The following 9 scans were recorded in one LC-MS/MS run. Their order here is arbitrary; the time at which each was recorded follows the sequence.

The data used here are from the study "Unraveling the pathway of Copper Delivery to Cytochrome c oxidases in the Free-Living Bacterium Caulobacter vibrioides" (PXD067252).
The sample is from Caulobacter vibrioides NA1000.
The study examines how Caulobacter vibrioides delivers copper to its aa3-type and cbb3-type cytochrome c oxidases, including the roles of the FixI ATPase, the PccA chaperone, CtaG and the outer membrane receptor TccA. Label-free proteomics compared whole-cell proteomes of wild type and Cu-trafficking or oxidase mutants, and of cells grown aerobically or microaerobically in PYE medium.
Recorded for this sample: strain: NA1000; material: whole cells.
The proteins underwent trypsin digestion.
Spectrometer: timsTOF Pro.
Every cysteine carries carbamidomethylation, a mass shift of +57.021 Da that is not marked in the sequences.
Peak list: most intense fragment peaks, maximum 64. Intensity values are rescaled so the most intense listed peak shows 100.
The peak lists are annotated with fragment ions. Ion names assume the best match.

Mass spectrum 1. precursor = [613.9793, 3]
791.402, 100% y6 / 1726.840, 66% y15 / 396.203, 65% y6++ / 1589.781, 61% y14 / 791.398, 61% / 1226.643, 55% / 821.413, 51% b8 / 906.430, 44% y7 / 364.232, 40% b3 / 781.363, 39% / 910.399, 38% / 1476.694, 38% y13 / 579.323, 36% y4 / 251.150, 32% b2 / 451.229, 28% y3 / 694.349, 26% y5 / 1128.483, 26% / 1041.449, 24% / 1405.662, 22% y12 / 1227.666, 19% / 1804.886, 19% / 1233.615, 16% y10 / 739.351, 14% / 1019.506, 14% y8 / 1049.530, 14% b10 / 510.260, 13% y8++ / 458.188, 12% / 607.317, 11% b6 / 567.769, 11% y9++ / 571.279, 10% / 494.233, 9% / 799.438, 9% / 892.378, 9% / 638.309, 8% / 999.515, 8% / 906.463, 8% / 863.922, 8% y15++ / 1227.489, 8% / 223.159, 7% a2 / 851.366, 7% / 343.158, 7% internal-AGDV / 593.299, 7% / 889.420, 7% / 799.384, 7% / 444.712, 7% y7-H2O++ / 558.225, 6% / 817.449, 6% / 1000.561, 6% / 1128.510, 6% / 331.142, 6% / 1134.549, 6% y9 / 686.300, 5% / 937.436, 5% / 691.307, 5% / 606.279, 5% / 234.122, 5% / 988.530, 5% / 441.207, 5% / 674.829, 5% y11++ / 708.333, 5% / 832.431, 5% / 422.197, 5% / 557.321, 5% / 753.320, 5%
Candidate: LHLAGDVDIDPDKFER
How sure: secure, 99%
Probably co-isolated: VSMEGSEWFR (2+, m/z 614.28): y6 781.363, y7 910.399, y8 1041.449, y9 1128.483
RT (min): 35.8

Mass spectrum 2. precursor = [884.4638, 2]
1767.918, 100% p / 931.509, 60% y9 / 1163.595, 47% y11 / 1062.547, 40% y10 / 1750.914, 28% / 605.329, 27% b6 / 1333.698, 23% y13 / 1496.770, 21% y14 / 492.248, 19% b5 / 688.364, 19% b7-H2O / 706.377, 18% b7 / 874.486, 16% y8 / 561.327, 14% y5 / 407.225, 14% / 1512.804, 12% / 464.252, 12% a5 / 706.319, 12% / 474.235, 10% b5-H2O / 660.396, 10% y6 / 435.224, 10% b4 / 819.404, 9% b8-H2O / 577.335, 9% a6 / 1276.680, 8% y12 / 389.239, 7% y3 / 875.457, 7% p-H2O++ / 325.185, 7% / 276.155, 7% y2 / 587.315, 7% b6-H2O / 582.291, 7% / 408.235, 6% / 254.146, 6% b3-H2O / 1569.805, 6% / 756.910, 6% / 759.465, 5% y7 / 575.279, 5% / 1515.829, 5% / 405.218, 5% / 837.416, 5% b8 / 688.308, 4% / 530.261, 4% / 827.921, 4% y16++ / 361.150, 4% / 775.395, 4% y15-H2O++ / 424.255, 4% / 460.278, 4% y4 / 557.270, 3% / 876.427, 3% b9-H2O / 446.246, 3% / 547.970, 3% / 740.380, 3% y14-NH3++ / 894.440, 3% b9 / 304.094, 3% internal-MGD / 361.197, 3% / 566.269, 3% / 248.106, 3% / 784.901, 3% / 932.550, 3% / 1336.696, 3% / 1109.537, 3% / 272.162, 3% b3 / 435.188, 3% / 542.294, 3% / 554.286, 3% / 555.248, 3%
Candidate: LSAYGLTMGDVVTALEK
How sure: secure, 99%
RT (min): 45.6

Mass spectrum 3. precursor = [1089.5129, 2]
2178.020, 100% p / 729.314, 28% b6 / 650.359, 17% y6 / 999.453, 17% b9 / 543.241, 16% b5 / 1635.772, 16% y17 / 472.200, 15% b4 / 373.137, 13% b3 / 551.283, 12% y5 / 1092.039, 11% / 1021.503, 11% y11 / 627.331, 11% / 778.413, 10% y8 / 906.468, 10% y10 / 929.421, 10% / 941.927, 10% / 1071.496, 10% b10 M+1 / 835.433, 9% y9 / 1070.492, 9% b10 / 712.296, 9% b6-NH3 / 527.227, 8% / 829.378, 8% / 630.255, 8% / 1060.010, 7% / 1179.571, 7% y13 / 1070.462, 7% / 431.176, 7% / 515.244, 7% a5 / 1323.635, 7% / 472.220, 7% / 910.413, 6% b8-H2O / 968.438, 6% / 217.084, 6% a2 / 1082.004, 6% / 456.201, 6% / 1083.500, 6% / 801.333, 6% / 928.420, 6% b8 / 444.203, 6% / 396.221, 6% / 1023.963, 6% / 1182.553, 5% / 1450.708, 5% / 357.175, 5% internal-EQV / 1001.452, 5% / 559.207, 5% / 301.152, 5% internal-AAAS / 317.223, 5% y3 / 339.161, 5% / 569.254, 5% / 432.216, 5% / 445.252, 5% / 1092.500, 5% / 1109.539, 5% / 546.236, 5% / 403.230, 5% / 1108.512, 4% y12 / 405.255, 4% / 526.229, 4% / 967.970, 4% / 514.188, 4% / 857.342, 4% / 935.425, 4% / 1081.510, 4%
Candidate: DEQVAWQAAASDAGGAVM[Oxidation]SGIK
How sure: secure, 99%
RT (min): 36.9

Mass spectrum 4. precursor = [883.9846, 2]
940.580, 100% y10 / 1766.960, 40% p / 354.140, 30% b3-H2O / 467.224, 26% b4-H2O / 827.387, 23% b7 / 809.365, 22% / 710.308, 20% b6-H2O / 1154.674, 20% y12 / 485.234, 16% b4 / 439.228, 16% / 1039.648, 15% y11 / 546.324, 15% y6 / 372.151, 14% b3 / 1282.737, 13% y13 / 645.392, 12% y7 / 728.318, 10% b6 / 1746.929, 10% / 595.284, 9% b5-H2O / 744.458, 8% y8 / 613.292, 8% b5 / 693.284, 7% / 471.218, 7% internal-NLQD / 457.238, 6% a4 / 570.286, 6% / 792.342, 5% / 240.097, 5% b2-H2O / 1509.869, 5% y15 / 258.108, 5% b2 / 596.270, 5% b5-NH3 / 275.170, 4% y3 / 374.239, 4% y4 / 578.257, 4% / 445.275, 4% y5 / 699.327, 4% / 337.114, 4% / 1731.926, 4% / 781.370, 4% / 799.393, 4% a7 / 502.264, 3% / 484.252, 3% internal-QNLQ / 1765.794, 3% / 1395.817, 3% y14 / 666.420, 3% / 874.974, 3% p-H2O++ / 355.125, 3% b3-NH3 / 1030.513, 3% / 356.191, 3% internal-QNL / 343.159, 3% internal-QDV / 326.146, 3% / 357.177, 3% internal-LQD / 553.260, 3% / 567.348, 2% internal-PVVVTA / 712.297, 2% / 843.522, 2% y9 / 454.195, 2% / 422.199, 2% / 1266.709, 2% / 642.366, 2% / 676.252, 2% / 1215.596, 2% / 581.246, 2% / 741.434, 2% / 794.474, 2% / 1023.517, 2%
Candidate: EQNLQDVPVVVTAVGAK
How sure: secure, 99%
RT (min): 37.7

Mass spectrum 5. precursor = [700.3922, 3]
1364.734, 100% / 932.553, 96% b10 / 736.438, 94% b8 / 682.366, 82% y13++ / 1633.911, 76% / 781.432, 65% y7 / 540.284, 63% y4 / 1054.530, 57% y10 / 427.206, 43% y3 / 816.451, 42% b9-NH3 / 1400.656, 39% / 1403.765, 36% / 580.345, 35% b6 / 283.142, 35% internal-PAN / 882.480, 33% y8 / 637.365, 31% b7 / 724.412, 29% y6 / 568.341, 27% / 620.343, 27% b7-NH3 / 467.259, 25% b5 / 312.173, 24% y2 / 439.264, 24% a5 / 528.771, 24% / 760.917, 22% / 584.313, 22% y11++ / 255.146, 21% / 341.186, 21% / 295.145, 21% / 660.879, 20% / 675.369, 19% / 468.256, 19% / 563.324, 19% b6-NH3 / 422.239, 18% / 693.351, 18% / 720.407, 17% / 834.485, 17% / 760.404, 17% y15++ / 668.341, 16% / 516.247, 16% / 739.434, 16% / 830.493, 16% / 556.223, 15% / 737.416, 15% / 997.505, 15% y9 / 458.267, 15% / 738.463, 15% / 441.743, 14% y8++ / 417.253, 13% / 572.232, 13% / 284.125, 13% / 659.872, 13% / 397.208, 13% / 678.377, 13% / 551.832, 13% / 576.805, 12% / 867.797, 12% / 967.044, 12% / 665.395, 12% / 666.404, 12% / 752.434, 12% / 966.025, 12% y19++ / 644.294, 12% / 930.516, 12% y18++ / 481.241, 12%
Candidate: APANILGVPVLGDTGALLDHR
How sure: secure, 98%
RT (min): 45.2

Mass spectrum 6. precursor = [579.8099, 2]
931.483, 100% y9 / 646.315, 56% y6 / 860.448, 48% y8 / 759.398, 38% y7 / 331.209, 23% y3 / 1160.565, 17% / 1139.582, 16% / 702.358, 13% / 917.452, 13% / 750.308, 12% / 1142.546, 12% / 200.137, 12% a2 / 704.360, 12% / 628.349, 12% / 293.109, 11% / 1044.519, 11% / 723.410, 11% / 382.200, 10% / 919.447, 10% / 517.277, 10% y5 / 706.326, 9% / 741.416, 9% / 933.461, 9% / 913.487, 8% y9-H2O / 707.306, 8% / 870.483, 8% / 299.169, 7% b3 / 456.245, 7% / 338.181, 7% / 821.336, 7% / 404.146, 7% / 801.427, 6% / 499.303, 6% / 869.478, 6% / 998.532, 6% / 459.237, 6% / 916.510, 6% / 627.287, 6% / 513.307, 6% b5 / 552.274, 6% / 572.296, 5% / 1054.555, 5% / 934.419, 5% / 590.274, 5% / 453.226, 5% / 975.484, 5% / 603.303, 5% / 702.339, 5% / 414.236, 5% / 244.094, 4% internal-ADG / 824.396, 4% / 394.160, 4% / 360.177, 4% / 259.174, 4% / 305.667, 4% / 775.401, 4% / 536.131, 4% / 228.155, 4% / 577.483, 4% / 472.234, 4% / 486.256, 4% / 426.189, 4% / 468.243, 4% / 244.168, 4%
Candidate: NIATLEADGVR
How sure: secure, 99%
Probably co-isolated: LGADVVNMNPK (2+, m/z 579.30): y2 244.168, b5 456.245, y6 702.358, y7 801.427, y10 1044.519
RT (min): 28.8

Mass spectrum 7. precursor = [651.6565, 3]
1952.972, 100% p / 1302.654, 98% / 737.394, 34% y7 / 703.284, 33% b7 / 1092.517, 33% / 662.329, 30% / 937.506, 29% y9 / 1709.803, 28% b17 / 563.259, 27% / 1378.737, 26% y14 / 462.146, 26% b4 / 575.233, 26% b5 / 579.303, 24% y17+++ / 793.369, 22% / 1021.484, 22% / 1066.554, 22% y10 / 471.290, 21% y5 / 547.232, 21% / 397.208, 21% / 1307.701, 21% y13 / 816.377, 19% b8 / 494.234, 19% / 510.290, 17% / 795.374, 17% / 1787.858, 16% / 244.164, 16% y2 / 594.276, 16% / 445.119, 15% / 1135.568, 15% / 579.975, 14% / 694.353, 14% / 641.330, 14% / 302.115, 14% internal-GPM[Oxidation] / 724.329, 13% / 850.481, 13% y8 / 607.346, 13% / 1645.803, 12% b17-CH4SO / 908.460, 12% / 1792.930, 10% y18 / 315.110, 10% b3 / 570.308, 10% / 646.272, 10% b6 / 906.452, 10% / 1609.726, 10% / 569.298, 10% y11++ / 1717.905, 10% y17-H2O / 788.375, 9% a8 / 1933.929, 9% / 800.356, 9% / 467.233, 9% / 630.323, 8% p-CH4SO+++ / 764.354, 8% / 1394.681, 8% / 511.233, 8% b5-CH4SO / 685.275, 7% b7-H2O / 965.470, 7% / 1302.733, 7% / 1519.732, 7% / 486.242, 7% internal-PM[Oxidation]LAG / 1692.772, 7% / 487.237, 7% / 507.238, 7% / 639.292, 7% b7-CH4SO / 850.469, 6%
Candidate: CGPM[Oxidation]LAGLAESLEHGAVPK
How sure: secure, 99%
RT (min): 39.2

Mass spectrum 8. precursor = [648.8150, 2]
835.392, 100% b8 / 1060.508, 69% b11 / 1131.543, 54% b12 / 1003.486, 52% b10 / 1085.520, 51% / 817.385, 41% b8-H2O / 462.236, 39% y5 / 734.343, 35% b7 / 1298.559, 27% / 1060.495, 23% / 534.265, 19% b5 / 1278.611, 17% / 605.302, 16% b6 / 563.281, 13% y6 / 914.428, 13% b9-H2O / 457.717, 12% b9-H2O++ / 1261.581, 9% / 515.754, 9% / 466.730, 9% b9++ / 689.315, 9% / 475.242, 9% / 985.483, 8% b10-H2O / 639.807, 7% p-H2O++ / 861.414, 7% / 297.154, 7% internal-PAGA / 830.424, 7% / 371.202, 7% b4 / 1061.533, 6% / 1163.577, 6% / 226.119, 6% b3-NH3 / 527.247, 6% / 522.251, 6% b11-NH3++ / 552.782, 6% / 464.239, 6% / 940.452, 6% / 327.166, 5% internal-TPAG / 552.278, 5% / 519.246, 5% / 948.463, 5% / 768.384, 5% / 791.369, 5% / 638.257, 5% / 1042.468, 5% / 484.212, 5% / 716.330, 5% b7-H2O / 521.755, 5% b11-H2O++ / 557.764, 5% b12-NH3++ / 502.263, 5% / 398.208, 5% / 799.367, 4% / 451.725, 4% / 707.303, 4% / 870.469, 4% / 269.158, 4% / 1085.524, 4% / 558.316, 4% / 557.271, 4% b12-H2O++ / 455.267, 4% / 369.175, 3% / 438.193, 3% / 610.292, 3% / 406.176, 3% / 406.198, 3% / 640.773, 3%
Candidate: KGGQYAETPAGAF
How sure: secure, 99%
RT (min): 28.3

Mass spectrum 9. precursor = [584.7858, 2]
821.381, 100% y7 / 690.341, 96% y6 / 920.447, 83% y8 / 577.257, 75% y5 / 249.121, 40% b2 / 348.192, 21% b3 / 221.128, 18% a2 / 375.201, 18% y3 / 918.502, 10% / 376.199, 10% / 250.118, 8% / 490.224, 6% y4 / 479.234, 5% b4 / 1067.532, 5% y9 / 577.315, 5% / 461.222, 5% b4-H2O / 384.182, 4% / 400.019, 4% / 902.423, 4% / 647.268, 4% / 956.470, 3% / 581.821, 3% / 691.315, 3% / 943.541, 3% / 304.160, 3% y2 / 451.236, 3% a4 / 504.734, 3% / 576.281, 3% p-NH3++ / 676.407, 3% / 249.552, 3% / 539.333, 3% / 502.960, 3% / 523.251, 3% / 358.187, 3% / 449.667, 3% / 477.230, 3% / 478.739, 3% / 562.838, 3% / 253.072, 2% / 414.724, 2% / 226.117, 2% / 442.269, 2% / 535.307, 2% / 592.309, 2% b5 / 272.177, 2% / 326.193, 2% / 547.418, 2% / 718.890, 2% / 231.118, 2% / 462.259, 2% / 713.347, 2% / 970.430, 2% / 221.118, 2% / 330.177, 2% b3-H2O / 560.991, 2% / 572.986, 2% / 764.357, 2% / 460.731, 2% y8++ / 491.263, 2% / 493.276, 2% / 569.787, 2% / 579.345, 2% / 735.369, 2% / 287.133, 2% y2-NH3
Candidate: TFVMLSDAER
How sure: secure, 99%
RT (min): 34.4